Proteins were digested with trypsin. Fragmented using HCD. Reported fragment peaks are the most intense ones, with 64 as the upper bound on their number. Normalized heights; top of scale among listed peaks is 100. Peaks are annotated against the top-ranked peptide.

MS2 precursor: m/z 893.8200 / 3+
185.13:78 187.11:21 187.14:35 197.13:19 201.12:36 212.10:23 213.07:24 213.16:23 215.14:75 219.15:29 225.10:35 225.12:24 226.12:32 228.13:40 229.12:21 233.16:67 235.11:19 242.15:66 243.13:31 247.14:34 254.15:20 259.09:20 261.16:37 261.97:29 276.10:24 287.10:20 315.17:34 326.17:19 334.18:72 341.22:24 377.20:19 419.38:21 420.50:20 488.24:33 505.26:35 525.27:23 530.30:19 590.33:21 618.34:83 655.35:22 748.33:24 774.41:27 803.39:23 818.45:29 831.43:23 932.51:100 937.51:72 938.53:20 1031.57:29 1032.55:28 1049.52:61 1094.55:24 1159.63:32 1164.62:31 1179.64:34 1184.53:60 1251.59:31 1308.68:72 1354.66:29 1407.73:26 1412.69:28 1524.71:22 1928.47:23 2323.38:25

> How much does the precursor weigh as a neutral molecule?
That works out to 2678.438 Da: (m/z − 1.00728) × 3.

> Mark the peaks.
y3 at 377.20, y4 at 505.26, y5 at 618.34, y7 at 818.45, y8 at 932.51, y9 at 1031.57, y10 at 1159.63, b2 at 215.14, b9 at 937.51, b11 at 1179.64, b11^2+ at 590.33, b12 at 1308.68, b13 at 1407.73, y4-NH3 at 488.24, b2-H2O at 197.13, a2 at 187.14, int NSL at 315.17, int VLQ at 341.22

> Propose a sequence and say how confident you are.
- LTPRPTAAELEEVLQVNSLIQTQ[Deamidated]K (98%)

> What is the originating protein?
Extended synaptotagmin-1 (ESYT1, Q9BSJ8), residues 768 to 791.